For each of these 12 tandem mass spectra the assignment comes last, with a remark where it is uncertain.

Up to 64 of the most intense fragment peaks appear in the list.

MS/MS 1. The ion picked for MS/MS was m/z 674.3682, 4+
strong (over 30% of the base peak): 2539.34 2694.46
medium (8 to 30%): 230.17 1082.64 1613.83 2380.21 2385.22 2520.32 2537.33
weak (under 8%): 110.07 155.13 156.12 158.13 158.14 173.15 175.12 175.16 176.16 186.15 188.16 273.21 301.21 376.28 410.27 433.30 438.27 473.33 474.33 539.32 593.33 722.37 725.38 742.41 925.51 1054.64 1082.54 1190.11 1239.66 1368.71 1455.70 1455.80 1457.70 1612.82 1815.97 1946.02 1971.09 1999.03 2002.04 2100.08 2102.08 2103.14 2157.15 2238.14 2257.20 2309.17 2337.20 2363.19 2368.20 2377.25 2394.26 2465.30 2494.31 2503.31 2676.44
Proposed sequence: (tmt)-AHTGEK(tmt)PFEC(cam)K(tmt)EC(cam)GK(tmt) (99%)
Modified residues: a TMT 6/10/11-plex tag on the N-terminus, a TMT 6/10/11-plex tag on K6, carbamidomethylation on C10, a TMT 6/10/11-plex tag on K11, carbamidomethylation on C13 and a TMT 6/10/11-plex tag on K15 | Elemental formula: C106[13C]16H196N26[15N]4O33S2 | Explained intensity: 45% | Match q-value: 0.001
Ion assignments:
376.28,y1
433.30,y2
593.33,y3
722.37,y4
1239.66,y6
1368.71,y7
1612.82,y9
2257.20,y13
2394.26,y14
301.21,b1
438.27,b2
539.32,b3
725.38,b5
1082.64,b6
1455.80,b9
2377.25,y14-NH3
273.21,a1
410.27,a2
1054.64,a6
2694.46,parent
110.07,imm H
230.17,intact tag

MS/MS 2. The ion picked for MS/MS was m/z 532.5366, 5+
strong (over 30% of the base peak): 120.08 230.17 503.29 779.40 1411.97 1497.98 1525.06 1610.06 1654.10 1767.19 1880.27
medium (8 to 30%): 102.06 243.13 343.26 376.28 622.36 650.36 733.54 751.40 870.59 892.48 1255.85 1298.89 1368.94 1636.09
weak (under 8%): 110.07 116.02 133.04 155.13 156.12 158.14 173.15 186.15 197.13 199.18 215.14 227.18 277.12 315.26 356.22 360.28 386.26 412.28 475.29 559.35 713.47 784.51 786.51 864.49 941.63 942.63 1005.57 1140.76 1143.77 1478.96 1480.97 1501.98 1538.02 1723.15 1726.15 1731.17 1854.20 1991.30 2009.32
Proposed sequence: (tmt)-IC(cam)FELLELLK(tmt)AHK(tmt)K(tmt) (99%)
Modified residues: a TMT 6/10/11-plex tag on the N-terminus, carbamidomethylation on C2, a TMT 6/10/11-plex tag on K10, a TMT 6/10/11-plex tag on K13 and a TMT 6/10/11-plex tag on K14 | Elemental formula: C113[13C]16H216N24[15N]4O28S | Explained intensity: 80% | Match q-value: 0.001 | Organism: Homo sapiens
Ion assignments:
376.28,y1
733.54,y2
870.59,y3
941.63,y4
1298.89,y5
1411.97,y6
1525.06,y7
1654.10,y8
1767.19,y9
1880.27,y10
2009.32,y11
343.26,b1
503.29,b2
650.36,b3
779.40,b4
892.48,b5
1005.57,b6
1636.09,y8-H2O
1991.30,y11-H2O
315.26,a1
475.29,a2
622.36,a3
751.40,a4
864.49,a5
199.18,int. LL-CO
215.14,int. EL-CO
227.18,int. LL
243.13,int. EL
277.12,int. FE
356.22,int. ELL
102.06,imm E
110.07,imm H
120.08,imm F
133.04,imm C(cam)
230.17,intact tag

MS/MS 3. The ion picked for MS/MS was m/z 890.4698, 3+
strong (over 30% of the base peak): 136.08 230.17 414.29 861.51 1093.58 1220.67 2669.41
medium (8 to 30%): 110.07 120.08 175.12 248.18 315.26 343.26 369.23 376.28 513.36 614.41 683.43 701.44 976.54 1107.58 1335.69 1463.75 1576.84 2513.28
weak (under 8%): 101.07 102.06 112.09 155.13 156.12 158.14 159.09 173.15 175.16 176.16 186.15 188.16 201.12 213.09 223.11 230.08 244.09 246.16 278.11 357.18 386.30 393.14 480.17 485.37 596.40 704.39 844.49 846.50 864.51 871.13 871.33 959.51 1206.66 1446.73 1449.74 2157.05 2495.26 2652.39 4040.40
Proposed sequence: (tmt)-LAVTSYNDIQDLMDSGNK(tmt)AR (99%)
Modified residues: a TMT 6/10/11-plex tag on the N-terminus and a TMT 6/10/11-plex tag on K18 | Elemental formula: C108[13C]8H191N29[15N]2O38S | Explained intensity: 81% | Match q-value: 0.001 | Organism: Homo sapiens
Ion assignments:
175.12,y1
246.16,y2
861.51,y6
976.54,y7
1107.58,y8
1220.67,y9
1335.69,y10
1463.75,y11
1576.84,y12
2157.05,y17
343.26,b1
414.29,b2
513.36,b3
614.41,b4
701.44,b5
864.51,b6
1093.58,b8
1206.66,b9
1449.74,b11
844.49,y6-NH3
959.51,y7-NH3
1446.73,y11-NH3
596.40,b4-H2O
683.43,b5-H2O
846.50,b6-H2O
315.26,a1
386.30,a2
485.37,a3
2669.41,parent
201.12,int. VT
230.08,int. ND
244.09,int. QD
278.11,int. YN
357.18,int. DIQ
393.14,int. YND
480.17,int. SYND
101.07,imm Q
112.09,imm R-NH3
136.08,imm Y
230.17,intact tag

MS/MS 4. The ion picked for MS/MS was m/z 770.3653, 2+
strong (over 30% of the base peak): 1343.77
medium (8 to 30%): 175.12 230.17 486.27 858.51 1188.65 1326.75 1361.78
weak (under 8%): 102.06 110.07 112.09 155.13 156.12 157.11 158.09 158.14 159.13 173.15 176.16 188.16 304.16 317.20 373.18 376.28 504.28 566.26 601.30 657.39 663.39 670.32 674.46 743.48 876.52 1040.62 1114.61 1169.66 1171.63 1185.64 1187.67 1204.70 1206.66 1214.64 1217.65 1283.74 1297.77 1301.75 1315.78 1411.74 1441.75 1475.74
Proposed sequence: (tmt)-SK(tmt)S(ph)DLS(ph)ER (99%)
Modified residues: a TMT 6/10/11-plex tag on the N-terminus, a TMT 6/10/11-plex tag on K2, phosphorylation on S3 and phosphorylation on S6 | Elemental formula: C52[13C]8H106N14[15N]2O26P2 | Explained intensity: 27% | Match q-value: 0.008 | Organism: Homo sapiens
Ion assignments:
175.12,y1
304.16,y2
317.20,b1
674.46,b2
157.11,y1-H2O
158.09,y1-NH3
373.18,y3-H3PO4
486.27,y4-H3PO4
601.30,y5-H3PO4
743.48,b3-H3PO4
858.51,b4-H3PO4
102.06,imm E
112.09,imm R-NH3
230.17,intact tag

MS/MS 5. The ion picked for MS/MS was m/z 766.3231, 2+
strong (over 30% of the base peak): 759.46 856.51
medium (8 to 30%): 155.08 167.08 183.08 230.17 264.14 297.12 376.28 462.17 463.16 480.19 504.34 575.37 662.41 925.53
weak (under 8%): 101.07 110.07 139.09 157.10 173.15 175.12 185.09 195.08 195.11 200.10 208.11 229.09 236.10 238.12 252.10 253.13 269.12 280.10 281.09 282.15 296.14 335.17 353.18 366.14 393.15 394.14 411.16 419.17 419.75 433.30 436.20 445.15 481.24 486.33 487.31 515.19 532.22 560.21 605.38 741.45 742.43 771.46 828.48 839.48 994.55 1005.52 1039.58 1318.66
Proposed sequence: (ac)-S(ph)ANNS(ph)PPSAQK(tmt) (99%)
Modified residues: acetylation on the N-terminus, phosphorylation on S1, phosphorylation on S5 and a TMT 6/10/11-plex tag on K11 | Elemental formula: C54[13C]4H97N16[15N]O27P2 | Explained intensity: 74% | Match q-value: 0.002 | Organism: Homo sapiens
Ion assignments:
376.28,y1
504.34,y2
575.37,y3
662.41,y4
759.46,y5
856.51,y6
486.33,y2-H2O
487.31,y2-NH3
741.45,y5-H2O
742.43,y5-NH3
839.48,y6-NH3
419.75,y6-H2O(2+)
925.53,y7-H3PO4
1039.58,y8-H3PO4
183.08,b2-H3PO4
297.12,b3-H3PO4
411.16,b4-H3PO4
157.10,int. PS-CO
167.08,int. PS-H2O
185.09,int. PS
195.11,int. PP
200.10,int. AQ
229.09,int. NN
264.14,int. PPS-H2O
282.15,int. PPS
353.18,int. PPSA
481.24,int. PPSAQ
101.07,imm Q
230.17,intact tag

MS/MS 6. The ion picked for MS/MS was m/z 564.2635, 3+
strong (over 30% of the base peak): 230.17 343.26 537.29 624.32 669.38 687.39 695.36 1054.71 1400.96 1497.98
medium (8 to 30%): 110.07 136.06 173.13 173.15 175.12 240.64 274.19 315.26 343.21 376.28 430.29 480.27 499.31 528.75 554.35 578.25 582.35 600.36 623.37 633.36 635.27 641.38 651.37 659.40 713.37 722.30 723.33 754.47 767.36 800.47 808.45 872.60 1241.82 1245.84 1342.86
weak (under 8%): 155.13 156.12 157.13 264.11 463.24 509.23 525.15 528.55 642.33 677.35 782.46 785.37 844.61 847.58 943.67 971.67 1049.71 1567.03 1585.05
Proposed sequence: (tmt)-LSS(ph)TSLASGHS(ph)VR (70%) or (tmt)-LSST(ph)SLASGHS(ph)VR (15%) or (tmt)-LSSTS(ph)LASGHS(ph)VR (10%)
Organism: Homo sapiens
Ion assignments for the leading candidate:
175.12,y1
274.19,y2
578.25,y4
635.27,y5
722.30,y6
343.26,b1
430.29,b2
785.37,b5
343.21,y3-H3PO4
480.27,y4-H3PO4
240.64,y4-H3PO4(2+)
537.29,y5-H3PO4
624.32,y6-H3PO4
695.36,y7-H3PO4
808.45,y8-H3PO4
499.31,b3-H3PO4
600.36,b4-H3PO4
687.39,b5-H3PO4
767.36,b5-H2O
800.47,b6-H3PO4
315.26,a1
110.07,imm H
230.17,intact tag

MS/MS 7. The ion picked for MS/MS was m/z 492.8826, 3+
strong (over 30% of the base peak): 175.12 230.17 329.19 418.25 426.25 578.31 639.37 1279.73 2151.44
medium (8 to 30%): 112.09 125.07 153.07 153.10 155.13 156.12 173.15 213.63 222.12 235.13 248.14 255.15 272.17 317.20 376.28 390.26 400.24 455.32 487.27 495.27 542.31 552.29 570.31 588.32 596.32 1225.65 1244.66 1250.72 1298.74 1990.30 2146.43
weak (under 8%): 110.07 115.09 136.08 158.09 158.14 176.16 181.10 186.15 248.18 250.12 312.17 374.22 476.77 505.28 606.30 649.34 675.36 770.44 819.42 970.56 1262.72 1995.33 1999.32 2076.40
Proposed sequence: (tmt)-STST(ph)PTS(ph)PGPR (95%)
Modified residues: a TMT 6/10/11-plex tag on the N-terminus, phosphorylation on T4 and phosphorylation on S7 | Elemental formula: C52[13C]4H96N15[15N]O26P2 | Explained intensity: 43% | Organism: Homo sapiens
Ion assignments:
175.12,y1
272.17,y2
329.19,y3
426.25,y4
213.63,y4(2+)
317.20,b1
418.25,b2
505.28,b3
158.09,y1-NH3
255.15,y2-NH3
312.17,y3-NH3
495.27,y5-H3PO4
248.14,y5-H3PO4(2+)
596.32,y6-H3PO4
400.24,b2-H2O
487.27,b3-H2O
588.32,b4-H3PO4
390.26,a2
112.09,imm R-NH3
230.17,intact tag

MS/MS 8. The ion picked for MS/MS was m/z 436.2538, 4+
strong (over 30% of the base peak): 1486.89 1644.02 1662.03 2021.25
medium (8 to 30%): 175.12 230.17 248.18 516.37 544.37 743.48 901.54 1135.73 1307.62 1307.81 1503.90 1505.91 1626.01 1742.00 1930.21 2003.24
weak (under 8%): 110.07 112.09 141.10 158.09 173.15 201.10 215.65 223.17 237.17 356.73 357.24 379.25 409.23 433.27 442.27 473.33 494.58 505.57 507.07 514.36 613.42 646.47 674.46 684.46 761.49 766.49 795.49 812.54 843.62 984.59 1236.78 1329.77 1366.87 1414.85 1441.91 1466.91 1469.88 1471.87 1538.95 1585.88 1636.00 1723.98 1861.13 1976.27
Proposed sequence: (tmt)-SK(tmt)S(ph)PSGQK(tmt)R (65%) or (tmt)-SK(tmt)SPS(ph)GQK(tmt)R (30%)
Organism: Homo sapiens
Ion assignments for the leading candidate:
175.12,y1
901.54,y6
674.46,b2
158.09,y1-NH3
442.27,y6-H2O(2+)
743.48,b3-H3PO4
984.59,b6-H3PO4
1469.88,b8-H3PO4
646.47,a2
1742.00,parent
112.09,imm R-NH3
230.17,intact tag

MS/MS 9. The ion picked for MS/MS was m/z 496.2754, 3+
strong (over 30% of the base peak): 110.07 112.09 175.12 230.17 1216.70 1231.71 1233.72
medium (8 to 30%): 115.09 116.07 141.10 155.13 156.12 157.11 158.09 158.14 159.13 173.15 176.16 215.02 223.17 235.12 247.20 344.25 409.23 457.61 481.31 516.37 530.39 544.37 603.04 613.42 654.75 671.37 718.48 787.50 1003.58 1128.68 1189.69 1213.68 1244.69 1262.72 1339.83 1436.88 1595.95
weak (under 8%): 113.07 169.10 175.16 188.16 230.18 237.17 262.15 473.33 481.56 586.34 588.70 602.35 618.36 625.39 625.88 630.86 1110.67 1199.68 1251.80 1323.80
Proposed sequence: (tmt)-RSES(ph)VK(tmt)SR (85%)
Modified residues: a TMT 6/10/11-plex tag on the N-terminus, phosphorylation on S4 and a TMT 6/10/11-plex tag on K6 | Elemental formula: C53[13C]8H110N17[15N]2O21P | Explained intensity: 32% | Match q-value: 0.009 | Organism: Homo sapiens
Ion assignments:
175.12,y1
262.15,y2
718.48,y4
602.35,b3
157.11,y1-H2O
158.09,y1-NH3
787.50,y5-H3PO4
1003.58,y7-H3PO4
671.37,b4-H3PO4
112.09,imm R-NH3
230.17,intact tag

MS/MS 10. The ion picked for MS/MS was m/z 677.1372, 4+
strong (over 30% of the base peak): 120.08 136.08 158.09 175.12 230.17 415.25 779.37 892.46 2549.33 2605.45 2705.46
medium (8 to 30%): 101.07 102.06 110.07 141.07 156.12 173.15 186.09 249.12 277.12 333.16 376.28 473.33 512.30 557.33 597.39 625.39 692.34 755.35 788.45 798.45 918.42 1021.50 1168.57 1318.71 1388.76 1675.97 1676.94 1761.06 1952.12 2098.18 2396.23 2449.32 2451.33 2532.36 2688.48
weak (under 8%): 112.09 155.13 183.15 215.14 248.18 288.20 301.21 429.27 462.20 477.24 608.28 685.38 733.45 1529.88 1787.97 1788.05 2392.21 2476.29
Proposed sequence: (tmt)-AQQQLENGFK(tmt)QLENSK(tmt)R (75%)
Ion assignments:
175.12,y1
733.45,y4
301.21,b1
429.27,b2
557.33,b3
685.38,b4
158.09,y1-NH3
101.07,imm Q
102.06,imm E
112.09,imm R-NH3
120.08,imm F
230.17,intact tag

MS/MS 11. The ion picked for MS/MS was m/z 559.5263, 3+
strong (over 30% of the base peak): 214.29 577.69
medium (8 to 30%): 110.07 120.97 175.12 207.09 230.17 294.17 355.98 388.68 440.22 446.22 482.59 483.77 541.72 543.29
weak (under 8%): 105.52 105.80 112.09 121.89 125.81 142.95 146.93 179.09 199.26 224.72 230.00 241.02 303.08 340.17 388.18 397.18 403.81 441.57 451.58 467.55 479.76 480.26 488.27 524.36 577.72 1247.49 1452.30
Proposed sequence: no confident match

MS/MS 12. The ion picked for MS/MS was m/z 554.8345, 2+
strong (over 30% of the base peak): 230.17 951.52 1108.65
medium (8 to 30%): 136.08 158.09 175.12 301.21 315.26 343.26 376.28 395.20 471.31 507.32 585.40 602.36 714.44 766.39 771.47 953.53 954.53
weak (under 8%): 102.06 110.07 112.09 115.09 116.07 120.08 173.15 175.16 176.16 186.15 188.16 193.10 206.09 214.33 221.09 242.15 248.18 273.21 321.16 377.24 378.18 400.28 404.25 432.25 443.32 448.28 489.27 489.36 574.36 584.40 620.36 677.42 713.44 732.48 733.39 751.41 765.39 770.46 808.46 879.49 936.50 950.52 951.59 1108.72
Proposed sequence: unidentified

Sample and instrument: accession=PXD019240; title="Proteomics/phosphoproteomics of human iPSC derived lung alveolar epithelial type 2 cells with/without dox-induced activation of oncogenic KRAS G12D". The sample derives from Homo sapiens. Proteins were proteolysed with trypsin. Instrument: Q Exactive HF-X. Peaks come from MaxQuant's processed lists, in which most multiply charged fragments are given as 1+.